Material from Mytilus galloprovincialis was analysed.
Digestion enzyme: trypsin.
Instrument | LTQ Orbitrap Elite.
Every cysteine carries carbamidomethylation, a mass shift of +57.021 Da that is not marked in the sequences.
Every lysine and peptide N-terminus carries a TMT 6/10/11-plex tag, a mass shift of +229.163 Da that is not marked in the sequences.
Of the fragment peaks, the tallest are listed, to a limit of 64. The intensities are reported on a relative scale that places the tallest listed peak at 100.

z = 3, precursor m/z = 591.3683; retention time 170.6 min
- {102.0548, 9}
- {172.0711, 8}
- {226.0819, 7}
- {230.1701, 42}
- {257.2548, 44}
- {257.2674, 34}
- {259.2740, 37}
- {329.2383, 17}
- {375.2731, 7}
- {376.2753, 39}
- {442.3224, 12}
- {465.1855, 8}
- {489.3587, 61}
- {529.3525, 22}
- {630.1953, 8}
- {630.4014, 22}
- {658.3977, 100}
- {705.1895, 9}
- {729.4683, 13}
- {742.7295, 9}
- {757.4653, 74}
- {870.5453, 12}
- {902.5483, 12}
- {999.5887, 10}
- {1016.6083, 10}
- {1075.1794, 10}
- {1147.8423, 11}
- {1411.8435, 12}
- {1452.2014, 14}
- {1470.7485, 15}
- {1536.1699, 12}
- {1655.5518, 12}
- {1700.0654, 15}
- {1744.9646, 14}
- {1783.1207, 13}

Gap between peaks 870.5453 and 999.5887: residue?
Gap: 129.0434 | Match: glutamate (E) | Residue mass: 129.0426

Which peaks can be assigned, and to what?
y1 +K at 376.28, y2 +L at 489.36, y6 at 902.55, b1 +V at 329.24, b2 +L at 442.32, b3 +S at 529.35, b4 +E at 658.40, b5 +V at 757.47, b6 +I at 870.55, b7 +E at 999.59, a4 at 630.40, a5 at 729.47, int. NG at 172.07, immonium E at 102.05, cleaved tag at 230.17

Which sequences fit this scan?
VLSEVIENGLLK (very strong)

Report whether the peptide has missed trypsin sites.
It has none.

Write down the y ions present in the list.
y1, y2 and y6.

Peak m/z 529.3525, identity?
Ion: b3. m/z: 529.3525. Corresponds to the first 3 residues (VLS), charge 1+.